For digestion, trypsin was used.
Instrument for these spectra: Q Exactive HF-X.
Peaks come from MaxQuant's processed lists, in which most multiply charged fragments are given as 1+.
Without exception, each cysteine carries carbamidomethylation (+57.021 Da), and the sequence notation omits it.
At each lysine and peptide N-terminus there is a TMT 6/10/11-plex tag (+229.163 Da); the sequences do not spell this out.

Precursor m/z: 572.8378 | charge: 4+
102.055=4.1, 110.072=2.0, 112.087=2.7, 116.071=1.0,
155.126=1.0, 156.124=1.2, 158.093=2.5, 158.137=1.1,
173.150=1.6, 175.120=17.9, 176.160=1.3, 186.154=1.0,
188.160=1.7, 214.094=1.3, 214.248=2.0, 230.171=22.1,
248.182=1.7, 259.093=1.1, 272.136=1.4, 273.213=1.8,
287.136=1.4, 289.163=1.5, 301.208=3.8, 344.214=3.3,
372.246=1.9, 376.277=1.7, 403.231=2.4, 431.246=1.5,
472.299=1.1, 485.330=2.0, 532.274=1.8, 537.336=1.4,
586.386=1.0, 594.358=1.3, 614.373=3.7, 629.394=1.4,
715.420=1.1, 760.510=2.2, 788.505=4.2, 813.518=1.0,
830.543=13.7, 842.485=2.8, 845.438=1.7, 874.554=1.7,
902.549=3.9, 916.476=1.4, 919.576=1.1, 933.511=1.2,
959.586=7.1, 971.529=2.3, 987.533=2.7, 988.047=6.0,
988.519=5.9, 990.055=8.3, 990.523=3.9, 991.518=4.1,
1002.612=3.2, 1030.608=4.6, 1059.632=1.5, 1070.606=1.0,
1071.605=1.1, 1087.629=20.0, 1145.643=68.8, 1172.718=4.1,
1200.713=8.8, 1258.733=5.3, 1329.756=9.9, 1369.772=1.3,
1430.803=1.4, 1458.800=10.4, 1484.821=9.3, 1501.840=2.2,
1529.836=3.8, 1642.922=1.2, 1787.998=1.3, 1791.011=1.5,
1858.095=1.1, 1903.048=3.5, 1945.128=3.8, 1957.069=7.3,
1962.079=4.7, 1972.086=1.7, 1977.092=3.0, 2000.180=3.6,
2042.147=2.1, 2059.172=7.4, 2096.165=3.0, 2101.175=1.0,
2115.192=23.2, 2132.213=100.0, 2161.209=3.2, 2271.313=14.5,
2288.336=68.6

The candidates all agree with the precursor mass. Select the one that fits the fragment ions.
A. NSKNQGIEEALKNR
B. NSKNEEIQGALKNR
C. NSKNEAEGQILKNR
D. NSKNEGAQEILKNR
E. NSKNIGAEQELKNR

Select A (NSKNQGIEEALKNR).

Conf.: 99%
Assigned peaks: 175.120: y1, 289.163: y2, 830.543: y5, 959.586: y6, 1258.733: y9, 1858.095: y12, 1945.128: y13, 344.214: b1, 431.246: b2, 788.505: b3, 902.549: b4, 1030.608: b5, 1087.629: b6, 1200.713: b7, 1329.756: b8, 1458.800: b9, 1529.836: b10, 1642.922: b11, 2000.180: b12, 158.093: y1-NH3, 272.136: y2-NH3, 629.394: y3-NH3, 813.518: y5-NH3, 1071.605: y7-NH3, 1369.772: y10-NH3, 1070.606: b6-NH3, 760.510: a3, 874.554: a4, 1002.612: a5, 1059.632: a6, 1172.718: a7, 1430.803: a9, 1501.840: a10, 2288.336: parent, 102.055: Imm-E, 112.087: Imm-R-NH3, 230.171: tag ion